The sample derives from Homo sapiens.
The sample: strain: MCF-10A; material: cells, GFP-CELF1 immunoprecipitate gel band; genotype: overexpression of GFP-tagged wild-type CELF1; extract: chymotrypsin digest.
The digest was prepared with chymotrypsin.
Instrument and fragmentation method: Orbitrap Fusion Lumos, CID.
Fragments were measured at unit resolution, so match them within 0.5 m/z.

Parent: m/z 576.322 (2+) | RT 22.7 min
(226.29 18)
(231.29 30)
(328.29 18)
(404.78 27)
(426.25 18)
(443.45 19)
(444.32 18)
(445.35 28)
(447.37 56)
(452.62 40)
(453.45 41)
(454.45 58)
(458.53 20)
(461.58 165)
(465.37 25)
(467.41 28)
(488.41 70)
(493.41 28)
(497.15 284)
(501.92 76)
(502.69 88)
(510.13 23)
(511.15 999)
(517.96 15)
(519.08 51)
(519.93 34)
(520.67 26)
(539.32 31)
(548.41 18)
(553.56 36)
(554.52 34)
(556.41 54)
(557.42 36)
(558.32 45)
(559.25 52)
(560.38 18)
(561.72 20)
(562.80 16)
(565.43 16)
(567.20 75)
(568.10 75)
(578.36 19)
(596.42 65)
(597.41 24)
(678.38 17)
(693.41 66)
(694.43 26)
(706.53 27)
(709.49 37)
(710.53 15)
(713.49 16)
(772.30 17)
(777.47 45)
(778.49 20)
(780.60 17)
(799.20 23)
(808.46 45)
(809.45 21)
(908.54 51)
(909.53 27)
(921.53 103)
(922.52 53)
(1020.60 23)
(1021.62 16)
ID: DKAQIHDLVL [99%]
Calculated mass: 1150.6346 Da; Cleavages seen: 7 of 9; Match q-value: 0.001; Species: Homo sapiens; Observed mass: 1150.629 Da; Order not fixed by the main ion series: D1-K2, A3-Q4
Peak assignments: 231.29 is y2 | 461.58 is b8++ | 511.15 is b9++ | 539.32 is b5-NH3 | 556.41 is b5 | 596.42 is y5 | 597.41 is y5 13C | 693.41 is b6 | 694.43 is b6 13C | 709.49 is y6 | 710.53 is y6 13C | 808.46 is b7 | 809.45 is b7 13C | 908.54 is y8 | 909.53 is y8 13C | 921.53 is b8 | 922.52 is b8 13C | 1020.60 is b9 | 1021.62 is b9 13C